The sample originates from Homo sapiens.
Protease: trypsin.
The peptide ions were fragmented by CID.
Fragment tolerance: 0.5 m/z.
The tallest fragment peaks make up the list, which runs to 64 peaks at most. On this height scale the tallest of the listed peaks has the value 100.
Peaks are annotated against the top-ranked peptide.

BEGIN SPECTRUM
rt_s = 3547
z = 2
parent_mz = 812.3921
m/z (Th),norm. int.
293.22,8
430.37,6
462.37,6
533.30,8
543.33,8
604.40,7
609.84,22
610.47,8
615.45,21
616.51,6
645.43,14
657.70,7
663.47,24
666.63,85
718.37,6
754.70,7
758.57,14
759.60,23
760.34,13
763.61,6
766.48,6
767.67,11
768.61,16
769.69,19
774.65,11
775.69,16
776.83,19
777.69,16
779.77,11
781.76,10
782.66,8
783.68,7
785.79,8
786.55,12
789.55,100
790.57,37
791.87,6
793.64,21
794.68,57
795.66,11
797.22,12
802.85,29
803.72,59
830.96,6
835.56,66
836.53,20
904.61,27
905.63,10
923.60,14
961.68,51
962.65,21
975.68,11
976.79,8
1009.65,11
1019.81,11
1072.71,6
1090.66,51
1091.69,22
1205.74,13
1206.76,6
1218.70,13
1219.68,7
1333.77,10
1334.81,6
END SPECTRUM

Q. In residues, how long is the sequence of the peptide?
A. 14 residues.

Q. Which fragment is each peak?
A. y6 615.45; y7 +C(+71.04) 789.55; y8 +D 904.61; y9 +G 961.68; y10 +E 1090.66; y11 +K 1218.70; y12^2+ +I 666.63; b2 +YE 293.22; b5 +IKE 663.47; b7 +GD 835.56; b8 +C(+71.04) 1009.65; b10 +PV 1205.74; b11 +Q 1333.77; y10-H2O 1072.71; y12-H2O^2+ 657.70; b5-H2O 645.43; p-H2O^2+ 803.72; y6 isotope 616.51; y7 isotope 790.57; b7 isotope 836.53; y8 isotope 905.63; y9 isotope 962.65; y10 isotope 1091.69; b10 isotope 1206.76; y11 isotope 1219.68; b11 isotope 1334.81

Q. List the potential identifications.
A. YEIKEGDC(+71.04)PVQSGK, probability 0.90

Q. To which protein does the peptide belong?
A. Kininogen-1 (KNG1, P01042), residues 76 to 89.

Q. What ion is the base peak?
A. m/z: 789.55 | Ion: y7 | Description: the last 7 residues (CPVQSGK), charge 1+

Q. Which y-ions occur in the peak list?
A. y6, y7, y8, y9, y10, y11 and y12.

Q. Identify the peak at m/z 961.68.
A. m/z 961.68 = y9; the last 9 residues (GDCPVQSGK), charge 1+.